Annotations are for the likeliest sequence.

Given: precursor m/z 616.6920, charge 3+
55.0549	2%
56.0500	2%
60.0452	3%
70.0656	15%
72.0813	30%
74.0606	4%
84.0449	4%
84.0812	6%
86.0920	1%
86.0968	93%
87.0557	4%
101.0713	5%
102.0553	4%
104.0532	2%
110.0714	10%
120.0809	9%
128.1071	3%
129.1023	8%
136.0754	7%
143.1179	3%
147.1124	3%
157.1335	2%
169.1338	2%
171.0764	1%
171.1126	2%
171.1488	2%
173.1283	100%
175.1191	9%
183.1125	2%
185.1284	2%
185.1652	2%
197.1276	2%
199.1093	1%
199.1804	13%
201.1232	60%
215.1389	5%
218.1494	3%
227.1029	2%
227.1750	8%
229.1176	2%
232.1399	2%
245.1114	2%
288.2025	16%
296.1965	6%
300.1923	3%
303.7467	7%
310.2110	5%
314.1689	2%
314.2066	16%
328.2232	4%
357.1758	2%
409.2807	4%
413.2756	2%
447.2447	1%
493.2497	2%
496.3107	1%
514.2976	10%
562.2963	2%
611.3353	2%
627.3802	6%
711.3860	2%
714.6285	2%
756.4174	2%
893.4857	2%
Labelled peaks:
175.12  y1
288.20  y2
514.30  y4
627.38  y5
756.42  y6
893.49  y7
447.24  y7^2
711.39  y12^2
201.12  b2
314.21  b3
183.11  b2-H2O
296.20  b3-H2O
409.28  b4-H2O
60.05  a1
173.13  a2
197.13  LT-H2O internal
199.11  PE-CO internal
199.18  IL-CO internal
215.14  LT internal
227.10  PE internal
227.18  IL internal
300.19  TVV internal
310.21  LLT-H2O internal
328.22  LLT internal
413.28  LTVV internal
70.07  imm(P)
72.08  imm(V)
74.06  imm(T)
84.04  imm(E-H2O)
86.10  imm(L/I)
101.07  imm(Q)
102.06  imm(E)
110.07  imm(H)
Putative IDs:
1) SILLTVVTQHELPELR	99%
Chemical formula: C83H142N22O25
Monoisotopic mass: 1847.0516 Da
Precursor mass error: +1.4 ppm
Matched intensity: 83%
Neutral mass: 1847.054 Da
Order not shown by the fragments: S1-I2, T5-Q9, P13-E14

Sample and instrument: Organism: Fructobacillus tropaeoli. The sample: strain: CRL 2034; material: cell-free extract; medium: MRSf; time: 24 h growth; extract: size-exclusion chromatography selenium peak fraction, trypsin digest. The digesting enzyme was trypsin. Note that the data were acquired on Q Exactive HF with HCD fragmentation.